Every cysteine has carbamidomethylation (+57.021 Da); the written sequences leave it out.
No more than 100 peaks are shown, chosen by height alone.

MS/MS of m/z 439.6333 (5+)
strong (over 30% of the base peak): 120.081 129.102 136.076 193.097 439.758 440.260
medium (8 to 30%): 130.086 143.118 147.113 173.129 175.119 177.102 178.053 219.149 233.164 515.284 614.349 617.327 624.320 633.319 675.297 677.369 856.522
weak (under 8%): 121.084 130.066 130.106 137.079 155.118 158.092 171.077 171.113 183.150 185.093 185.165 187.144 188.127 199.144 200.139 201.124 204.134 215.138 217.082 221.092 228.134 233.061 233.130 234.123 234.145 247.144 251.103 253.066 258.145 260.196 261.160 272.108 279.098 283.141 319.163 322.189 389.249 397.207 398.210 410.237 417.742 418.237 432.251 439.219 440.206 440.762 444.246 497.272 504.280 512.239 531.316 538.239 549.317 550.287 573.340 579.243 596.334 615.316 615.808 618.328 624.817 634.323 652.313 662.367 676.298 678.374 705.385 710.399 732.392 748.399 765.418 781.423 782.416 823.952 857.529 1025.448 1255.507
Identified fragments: 147.11 y1 | 260.20 y2 | 573.34 y5 | 710.40 y6 | 781.42 y7 | 624.32 y12++ | 617.33 y18+++ | 444.25 b4 | 515.28 b5 | 258.15 b5++ | 614.35 b6 | 129.10 y1-H2O | 130.09 y1-NH3 | 615.32 y12-H2O++ | 615.81 y12-NH3++ | 497.27 b5-H2O | 596.33 b6-H2O | 136.08 imm. Y | 130.11 y1-H2O isotope | 137.08 imm. Y isotope | 624.82 y12++ isotope
Putative peptide: DKTVAVLGYGSQGHAHAQNLK
Confidence: high, 98%
Also possible: none
Mods: none
Molecular formula: C95H152N30O30
Calculated monoisotopic mass: 2193.1291 Da
Mass error: +0.5 ppm

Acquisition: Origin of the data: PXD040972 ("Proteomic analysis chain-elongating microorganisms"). Experimental condition: organism: Clostridium kluyveri-dominated enrichment culture; material: cell pellet; medium: mineral medium. Digestion: trypsin. Tandem mass spectra were obtained on Q Exactive by means of HCD fragmentation.